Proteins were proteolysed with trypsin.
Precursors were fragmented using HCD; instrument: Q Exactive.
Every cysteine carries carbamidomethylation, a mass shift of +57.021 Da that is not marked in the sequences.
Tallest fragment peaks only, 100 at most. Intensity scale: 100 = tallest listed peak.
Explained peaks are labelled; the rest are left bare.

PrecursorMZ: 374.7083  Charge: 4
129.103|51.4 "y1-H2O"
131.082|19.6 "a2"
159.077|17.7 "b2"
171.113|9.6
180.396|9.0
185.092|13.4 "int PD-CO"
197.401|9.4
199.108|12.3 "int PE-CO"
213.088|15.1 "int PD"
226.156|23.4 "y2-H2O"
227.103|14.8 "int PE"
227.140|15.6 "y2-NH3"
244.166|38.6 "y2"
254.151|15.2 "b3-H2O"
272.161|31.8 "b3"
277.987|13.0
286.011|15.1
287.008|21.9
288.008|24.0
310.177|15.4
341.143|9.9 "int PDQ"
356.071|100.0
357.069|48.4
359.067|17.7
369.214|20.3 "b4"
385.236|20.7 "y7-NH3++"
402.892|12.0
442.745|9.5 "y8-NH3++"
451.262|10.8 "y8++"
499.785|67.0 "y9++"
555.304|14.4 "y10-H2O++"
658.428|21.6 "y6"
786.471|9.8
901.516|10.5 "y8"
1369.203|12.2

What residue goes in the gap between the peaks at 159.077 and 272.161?
Gap of 113.084 observed, consistent with residue mass 113.084 for leucine or isoleucine (L/I).

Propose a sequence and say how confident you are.
SALPEPDQSAKKPK
Est. probability: 0.99

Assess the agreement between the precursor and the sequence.
The m/z should be 374.7083 in theory, so the error is -0.1 ppm.

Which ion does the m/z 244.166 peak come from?
Ion: y2. m/z: 244.166. Corresponds to the last 2 residues (PK), charge 1+.